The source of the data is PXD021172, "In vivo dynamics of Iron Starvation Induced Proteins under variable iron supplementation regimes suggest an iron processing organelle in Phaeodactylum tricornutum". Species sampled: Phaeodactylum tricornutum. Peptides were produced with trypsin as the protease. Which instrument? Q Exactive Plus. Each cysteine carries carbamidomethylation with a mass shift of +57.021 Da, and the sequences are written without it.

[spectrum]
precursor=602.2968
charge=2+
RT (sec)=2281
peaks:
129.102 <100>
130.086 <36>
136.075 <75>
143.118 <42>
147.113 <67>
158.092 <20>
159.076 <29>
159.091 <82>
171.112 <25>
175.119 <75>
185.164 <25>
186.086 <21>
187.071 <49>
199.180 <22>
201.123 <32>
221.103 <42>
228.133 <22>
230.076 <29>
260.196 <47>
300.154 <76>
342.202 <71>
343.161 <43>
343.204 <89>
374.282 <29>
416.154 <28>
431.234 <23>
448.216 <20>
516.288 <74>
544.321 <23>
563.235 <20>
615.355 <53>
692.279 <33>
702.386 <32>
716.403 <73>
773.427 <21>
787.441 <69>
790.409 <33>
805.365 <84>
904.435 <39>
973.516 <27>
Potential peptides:
  DALVLEDESGR (prob. 0.99)
PTMs: none
Chemical formula: C49H82N14O21
Error: +1.0 ppm
Intensity explained: 29%
Backbone bonds with an ion: 7 of 10
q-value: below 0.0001
Protein match: DNA polymerase delta small subunit (PTTT1_LOCUS40083, A0A8J9TJ40)
Residues: 133-143
Species: Phaeodactylum tricornutum
Observed mass: 1202.579 Da
Stretches of unproven order: D1-A2, E8-G10
What each peak is: 805.37 (y7), 300.15 (b3), 175.12 (y1), 342.20 (internal VLE), 187.07 (b2), 904.44 (y8), 692.28 (y6), 159.08 (a2), 448.22 (y4), 158.09 (y1-NH3), 563.24 (y5)